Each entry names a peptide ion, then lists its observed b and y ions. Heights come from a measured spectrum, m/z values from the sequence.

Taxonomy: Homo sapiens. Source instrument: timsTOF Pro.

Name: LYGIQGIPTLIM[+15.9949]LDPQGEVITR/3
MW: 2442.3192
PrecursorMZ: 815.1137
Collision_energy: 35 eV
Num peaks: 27
276.1666 23 y2+
277.1547 42 b2+
334.1761 28 b3+
389.2507 37 y3+
447.2602 27 b4+
450.2509 36 y8++
488.3191 36 y4+
507.7644 51 y9++
564.3064 48 y10++
575.3188 31 b5+
617.3617 36 y5+
632.3402 23 b6+
637.8241 52 y11++
674.3832 31 y6+
694.3661 39 y12++
745.4243 46 b7+
801.4320 38 y14++
802.4418 29 y7+
849.9584 36 y15++
899.4945 100 y8+
999.0404 23 y18++
1014.5214 18 y9+
1056.6088 18 b10+
1084.0931 24 y20++
1127.6055 33 y10+
1274.6409 7 y11+
1316.7283 6 b12+

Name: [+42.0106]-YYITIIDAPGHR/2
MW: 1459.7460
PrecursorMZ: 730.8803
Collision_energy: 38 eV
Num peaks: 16
369.1445 81 b2+
369.1993 7 y3+
466.2521 49 y4+
482.2286 39 b3+
537.2892 100 y5+
583.2762 35 b4+
652.3162 80 y6+
696.3603 24 b5+
765.4002 85 y7+
809.4444 20 b6+
878.4843 51 y8+
924.4713 17 b7+
979.5320 91 y9+
1092.6160 32 y10+
1255.6793 3 y11+
1286.6416 14 b11+

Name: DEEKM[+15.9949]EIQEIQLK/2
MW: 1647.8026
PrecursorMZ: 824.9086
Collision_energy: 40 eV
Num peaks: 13
374.1194 87 b3+
388.2554 27 y3+
501.3395 76 y4+
502.2144 65 b4+
630.3821 16 y5+
649.2498 35 b5+
758.4407 78 y6+
778.2924 73 b6+
871.5247 100 y7+
1000.5673 28 y8+
1147.6028 59 y9+
1148.4775 12 b9+
1389.6202 33 b11+

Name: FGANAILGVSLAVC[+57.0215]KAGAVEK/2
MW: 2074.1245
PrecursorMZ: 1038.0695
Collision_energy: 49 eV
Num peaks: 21
276.1343 68 b3+
375.2238 69 y3+
390.1772 69 b4+
446.2609 40 y4+
461.2143 100 b5+
503.2824 39 y5+
574.2984 67 b6+
574.3195 67 y6+
687.3824 59 b7+
702.4145 32 y7+
744.4039 77 b8+
843.4723 56 b9+
862.4451 51 y8+
961.5135 56 y9+
1032.5507 39 y10+
1145.6348 67 y11+
1232.6667 39 y12+
1331.7351 17 y13+
1388.7566 25 y14+
1501.8196 10 b15+
1501.8407 41 y15+

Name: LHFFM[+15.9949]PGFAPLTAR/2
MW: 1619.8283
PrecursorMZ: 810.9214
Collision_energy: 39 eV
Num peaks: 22
246.1561 7 y2+
251.1503 47 b2+
347.2037 7 y3+
398.2187 83 b3+
460.2878 8 y4+
545.2871 39 b4+
557.3406 20 y5+
628.3777 21 y6+
692.3225 67 b5+
775.4461 7 y7+
789.3752 6 b6+
832.4676 11 y8+
846.3967 4 b7+
929.5203 100 y9+
993.4651 7 b8+
1064.5022 6 b9+
1076.5558 17 y10+
1161.5551 2 b10+
1223.6241 17 y11+
1274.6390 3 b11+
1370.6925 14 y12+
1446.7239 5 b13+

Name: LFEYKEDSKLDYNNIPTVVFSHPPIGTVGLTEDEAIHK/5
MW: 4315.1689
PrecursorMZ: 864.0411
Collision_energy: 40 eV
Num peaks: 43
261.1598 6 b2+
284.1717 63 y2+
356.6848 30 y6++
390.2024 28 b3+
397.2558 18 y3+
421.2061 28 y7++
463.2187 59 b7++
468.2929 55 y4+
471.7300 82 y8++
528.2720 20 y9++
553.2657 37 b4+
556.7828 57 y10++
597.3355 32 y5+
606.3170 6 y11++
627.3243 48 b10++
684.8377 25 b11++
685.3515 23 y13++
712.3624 100 y6+
766.3694 54 b12++
790.4199 15 y15++
810.4033 11 b6+
823.3909 29 b13++
838.9464 46 y16++
841.4050 46 y7+
880.4123 41 b14++
925.4302 27 b7+
936.9543 49 b15++
942.4527 97 y8+
985.4807 20 b16++
1012.4622 36 b8+
1024.5260 30 y19++
1036.0045 6 b17++
1055.5367 11 y9+
1074.0602 41 y20++
1085.5388 24 b18++
1112.5582 31 y10+
1123.5944 39 y21++
1135.0730 25 b19++
1140.5571 5 b9+
1211.6266 27 y11+
1222.6447 35 y23++
1253.6412 34 b10+
1320.6527 11 b22++

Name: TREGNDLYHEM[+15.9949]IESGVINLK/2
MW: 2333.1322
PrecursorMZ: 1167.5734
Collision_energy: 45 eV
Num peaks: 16
258.1561 51 b2+
374.2398 32 y3+
387.1987 74 b3+
558.2631 59 b5+
643.4138 53 y6+
673.2900 100 b6+
730.4457 53 y7+
786.3741 81 b7+
859.4883 59 y8+
949.4374 54 b8+
972.5724 51 y9+
1086.4963 63 b9+
1119.6078 29 y10+
1215.5389 29 b10+
1248.6504 25 y11+
1691.7330 28 b14+

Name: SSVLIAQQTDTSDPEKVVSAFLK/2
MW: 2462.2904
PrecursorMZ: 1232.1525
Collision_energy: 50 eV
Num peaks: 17
387.2238 70 b4+
407.2653 23 y3+
478.3024 33 y4+
500.3079 31 b5+
565.3344 100 y5+
571.3450 95 b6+
664.4028 28 y6+
699.4036 36 b7+
763.4713 38 y7+
928.5098 41 b9+
1043.5367 41 b10+
1117.6616 13 y10+
1231.6165 39 b12+
1232.6885 62 y11+
1346.6434 44 b13+
1420.7682 10 y13+
1636.8429 26 y15+

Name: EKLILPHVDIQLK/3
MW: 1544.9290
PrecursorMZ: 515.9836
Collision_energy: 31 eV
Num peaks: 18
258.1448 43 b2+
260.1969 33 y2+
371.2289 63 b3+
388.2554 33 y3+
426.7505 73 y7++
475.2769 70 y8++
484.3130 34 b4+
501.3395 19 y4+
531.8190 56 y9++
588.3610 29 y10++
597.3970 27 b5+
616.3665 67 y5+
644.9030 27 y11++
694.4498 31 b6+
715.4349 100 y6+
852.4938 45 y7+
930.5771 14 b8+
949.5466 41 y8+